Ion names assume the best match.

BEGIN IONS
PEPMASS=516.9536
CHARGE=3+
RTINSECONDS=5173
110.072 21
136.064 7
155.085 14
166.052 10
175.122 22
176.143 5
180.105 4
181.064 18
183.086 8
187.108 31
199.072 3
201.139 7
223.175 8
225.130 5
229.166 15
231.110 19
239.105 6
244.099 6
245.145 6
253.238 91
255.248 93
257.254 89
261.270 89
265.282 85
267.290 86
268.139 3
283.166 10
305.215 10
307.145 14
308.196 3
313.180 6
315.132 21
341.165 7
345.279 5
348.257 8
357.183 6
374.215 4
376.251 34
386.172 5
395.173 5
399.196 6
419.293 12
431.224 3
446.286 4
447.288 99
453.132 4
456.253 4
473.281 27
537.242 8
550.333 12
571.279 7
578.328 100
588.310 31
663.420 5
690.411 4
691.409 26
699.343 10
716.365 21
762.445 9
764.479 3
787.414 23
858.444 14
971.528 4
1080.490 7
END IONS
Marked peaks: 578.328 (b3) | 447.288 (b2) | 376.251 (b1) | 588.310 (y5) | 473.281 (y4) | 691.409 (b4) | 787.414 (y7) | 175.122 (y1) | 315.132 (internal-AQD) | 716.365 (y6) | 858.444 (y8) | 419.293 (a2) | 550.333 (a3) | 305.215 (intact tag) | 699.343 (y6-NH3) | 762.445 (b5) | 348.257 (a1) | 571.279 (y5-NH3) | 357.183 (y3-NH3) | 663.420 (a4) | 374.215 (y3) | 456.253 (y4-NH3) | 971.528 (y9)
Likeliest peptide: (tmtpro)-AAMLAAQDVAQR (almost certain)
Theoretical neutral mass: 1547.8415 Da | Share of listed intensity explained: 38% | Backbone bonds with an ion: 10 of 11 | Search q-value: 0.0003 | Measured neutral mass: 1547.839 Da | Cleavage: one end was not made by the enzyme | Order not fixed by the main ion series: A10-Q11

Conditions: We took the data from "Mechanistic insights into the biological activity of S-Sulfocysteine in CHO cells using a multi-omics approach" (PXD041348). Source organism: Cricetulus griseus. Experimental condition: run type: fraction series; strain: CHO-K1 GS; material: cells; extract: tryptic peptides, high pH reversed-phase fraction; fraction: fraction 3. Proteins were subjected to digestion with trypsin. The instrument used was timsTOF Pro.